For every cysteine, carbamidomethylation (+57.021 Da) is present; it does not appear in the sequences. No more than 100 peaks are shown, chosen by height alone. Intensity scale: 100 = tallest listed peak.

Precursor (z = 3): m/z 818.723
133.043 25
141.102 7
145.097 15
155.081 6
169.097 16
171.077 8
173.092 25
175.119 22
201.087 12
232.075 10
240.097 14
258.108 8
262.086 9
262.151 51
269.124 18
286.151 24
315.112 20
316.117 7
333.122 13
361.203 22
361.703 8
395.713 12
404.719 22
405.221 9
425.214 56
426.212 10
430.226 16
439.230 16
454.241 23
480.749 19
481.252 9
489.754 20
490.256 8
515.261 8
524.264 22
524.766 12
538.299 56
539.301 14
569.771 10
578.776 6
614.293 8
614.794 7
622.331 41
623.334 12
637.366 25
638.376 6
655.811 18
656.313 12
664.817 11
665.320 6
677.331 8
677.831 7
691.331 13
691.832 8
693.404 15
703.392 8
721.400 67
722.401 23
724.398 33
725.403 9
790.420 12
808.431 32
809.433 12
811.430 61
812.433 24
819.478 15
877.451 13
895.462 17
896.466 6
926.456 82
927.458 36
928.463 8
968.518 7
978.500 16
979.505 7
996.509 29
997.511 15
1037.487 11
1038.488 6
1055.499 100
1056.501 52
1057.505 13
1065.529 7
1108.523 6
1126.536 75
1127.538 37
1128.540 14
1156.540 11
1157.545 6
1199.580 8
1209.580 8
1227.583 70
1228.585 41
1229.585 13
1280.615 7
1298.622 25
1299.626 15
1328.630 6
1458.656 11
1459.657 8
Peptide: ERPAPAVSSTCATAEDSSVLYSR (0.99)
Intensity explained: 91%
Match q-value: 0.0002
Protein's organism: Mus musculus
Residues whose order the peaks leave open: E1-R2, P3-A4, P5-A6
Peak identities: 1055.499 y9; 926.456 y8; 1126.536 y10; 1227.583 b12; 721.400 b7; 811.430 y7; 425.214 y3; 538.299 y4; 1056.501 y9 M+1; 262.151 y2; 622.331 b6; 1228.585 b12 M+1; 1127.538 y10 M+1; 927.458 y8 M+1; 724.398 y6; 808.431 b8; 996.509 b10; 133.043 imm. C(cam); 173.092 internal AT; 637.366 y5; 1298.622 y12; 286.151 b2; 812.433 y7 M+1; 722.401 b7 M+1; 454.241 b4; 175.119 y1; 404.719 b8(2+); 361.203 b7(2+); 489.754 b10-H2O(2+); 315.112 internal TCA-H2O; 269.124 b2-NH3; 655.811 b13-H2O(2+); 895.462 b9; 978.500 b10-H2O; 169.097 internal PA; 439.230 b9-H2O(2+); 1299.626 y12 M+1; 997.511 b10 M+1; 693.404 a7; 145.097 internal AT-CO; 539.301 y4 M+1; 1128.540 a11; 877.451 b9-H2O; 1229.585 b12 M+2; 691.331 b14-H2O(2+); 333.122 internal TCA; 1057.505 y9 M+2; 790.420 b8-H2O; 623.334 b6 M+1; 656.313 b13-H2O(2+) M+1; 395.713 b8-H2O(2+); 809.433 b8 M+1; 201.087 internal AE; 1156.540 b11; 664.817 b13(2+); 1037.487 y9-H2O; 1458.656 y13; 232.075 internal CA; 569.771 b11-H2O(2+); 725.403 y6 M+1; 405.221 b8(2+) M+1; 262.086 internal TC; 490.256 b10-H2O(2+) M+1; 928.463 y8 M+2; 1459.657 y13 M+1; 691.832 b14-H2O(2+) M+1; 614.293 b12(2+); 361.703 b7(2+) M+1; 703.392 b7-H2O; 1199.580 a12; 979.505 b10-H2O M+1; 1280.615 y12-H2O; 141.102 internal PA-CO; 968.518 a10; 614.794 b12(2+) M+1; 316.117 internal TCA-H2O M+1; 665.320 b13(2+) M+1; 1038.488 y9-H2O M+1; 1328.630 b13; 1108.523 y10-H2O; 896.466 b9 M+1; 155.081 internal AT-H2O; 578.776 b11(2+); 1157.545 b11 M+1

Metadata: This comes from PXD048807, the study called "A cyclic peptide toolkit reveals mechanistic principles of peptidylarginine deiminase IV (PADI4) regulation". Sample species: Mus musculus. Sample conditions: strain: E14 mouse embryonic stem cells; material: cell lysate; genotype: stable expression of human PADI4; extract: cyclic peptide pull-down. Protease for the digest: trypsin. Instrument: Q Exactive, HCD.